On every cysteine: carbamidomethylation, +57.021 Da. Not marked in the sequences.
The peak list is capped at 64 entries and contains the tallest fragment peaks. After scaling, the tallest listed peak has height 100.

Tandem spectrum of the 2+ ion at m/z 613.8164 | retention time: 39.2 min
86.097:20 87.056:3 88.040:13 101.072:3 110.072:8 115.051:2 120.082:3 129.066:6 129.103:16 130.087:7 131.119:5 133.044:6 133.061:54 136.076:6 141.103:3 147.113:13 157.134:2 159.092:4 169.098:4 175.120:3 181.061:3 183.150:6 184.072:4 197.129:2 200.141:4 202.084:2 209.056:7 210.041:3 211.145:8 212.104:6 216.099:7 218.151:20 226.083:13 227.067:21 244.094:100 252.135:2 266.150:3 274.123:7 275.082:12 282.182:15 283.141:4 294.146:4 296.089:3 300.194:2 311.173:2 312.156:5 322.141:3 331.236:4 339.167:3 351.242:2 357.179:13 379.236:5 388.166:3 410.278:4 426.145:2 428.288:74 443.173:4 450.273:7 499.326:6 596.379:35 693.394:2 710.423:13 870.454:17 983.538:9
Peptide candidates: {"DQLCNPAPLAK": "99%"}
Modified residues: only the fixed ones
Formula: C52H87N15O17S
Mass error: +4.7 ppm
Explained intensity: 78%
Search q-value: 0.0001
Protein: Uncharacterized protein (KsCSTR_32730, Q1Q4L1)
Precursor neutral mass: 1225.618 Da
Ions assigned:
ion	m/z
y1	147.113
y2	218.151
y3	331.236
y4	428.288
y5	499.326
y6	596.379
y7	710.423
y8	870.454
y9	983.538
b2	244.094
b3	357.179
y1-H2O	129.103
y1-NH3	130.087
y2-H2O	200.141
y4-H2O	410.278
y7-NH3	693.394
b2-H2O	226.083
b2-NH3	227.067
b3-H2O	339.167
a1	88.040
a2	216.099
internal PA-CO	141.103
internal PA	169.098
internal PL-CO	183.150
internal PL	211.145
internal NP	212.104
internal PAP	266.150
internal LC	274.123
internal CN	275.082
internal APL	282.182
internal NPA	283.141
internal PAPL	379.236
internal LCN	388.166
internal CNPA	443.173
internal PAPLA	450.273
immonium L/I	86.097
immonium N	87.056
immonium Q	101.072
immonium C(cam)	133.044

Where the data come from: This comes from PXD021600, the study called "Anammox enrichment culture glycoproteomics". The study covers Candidatus Kuenenia stuttgartensis and Candidatus Brocadia sapporoensis. The study characterises the surface-layer protein glycosylation of anammox bacteria, mainly Ca. Kuenenia stuttgartiensis, using a new untargeted glycoproteomics approach that bins glycan masses from high-resolution shotgun proteomics data. Enrichment culture biomass and a gel-isolated putative surface-layer protein of Ca. Brocadia sapporoensis were analysed. Sample details: material: enrichment culture biomass. enzyme=trypsin. MS instrument: Q Exactive | fragmentation: HCD.